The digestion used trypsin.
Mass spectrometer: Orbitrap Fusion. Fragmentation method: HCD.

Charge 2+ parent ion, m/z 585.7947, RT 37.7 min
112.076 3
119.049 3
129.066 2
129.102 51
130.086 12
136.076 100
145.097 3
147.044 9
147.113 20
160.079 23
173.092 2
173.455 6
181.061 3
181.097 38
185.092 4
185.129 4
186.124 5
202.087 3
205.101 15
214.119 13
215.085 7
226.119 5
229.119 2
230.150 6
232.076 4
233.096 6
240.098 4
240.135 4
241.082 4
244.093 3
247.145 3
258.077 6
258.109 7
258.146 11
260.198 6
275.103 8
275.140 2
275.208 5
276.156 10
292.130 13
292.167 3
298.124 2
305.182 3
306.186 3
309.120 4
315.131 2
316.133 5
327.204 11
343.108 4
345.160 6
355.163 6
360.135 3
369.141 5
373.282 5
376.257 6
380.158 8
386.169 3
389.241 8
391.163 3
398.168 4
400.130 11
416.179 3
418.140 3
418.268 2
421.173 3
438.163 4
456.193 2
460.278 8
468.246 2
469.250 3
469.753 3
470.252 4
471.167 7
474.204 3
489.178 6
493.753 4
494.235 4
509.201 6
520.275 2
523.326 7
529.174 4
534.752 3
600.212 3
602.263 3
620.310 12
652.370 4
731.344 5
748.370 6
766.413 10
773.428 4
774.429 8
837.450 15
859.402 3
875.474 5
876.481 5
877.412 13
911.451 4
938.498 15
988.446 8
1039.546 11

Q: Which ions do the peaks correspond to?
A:
m/z 129.10: y1-H2O
m/z 130.09: y1-NH3
m/z 147.11: y1
m/z 205.10: a2
m/z 215.09: b2-H2O
m/z 233.10: b2
m/z 275.21: y2
m/z 316.13: b3-H2O
m/z 376.26: y3
m/z 469.75: y8^2
m/z 520.28: y9^2
m/z 523.33: y4
m/z 652.37: y5
m/z 766.41: y6
m/z 837.45: y7
m/z 938.50: y8
m/z 1039.55: y9

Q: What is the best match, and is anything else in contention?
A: MTTANEFTKK
ID confidence: very high, 99%
Likely co-fragmented peptide: YQEQC[Carbamidomethyl]AIEK, 2+, precursor 584.77. Ions: y2 276.16, b2 292.13, y3 389.24, b3 421.17, y4 460.28, y5 620.31, y6 748.37, y7 877.41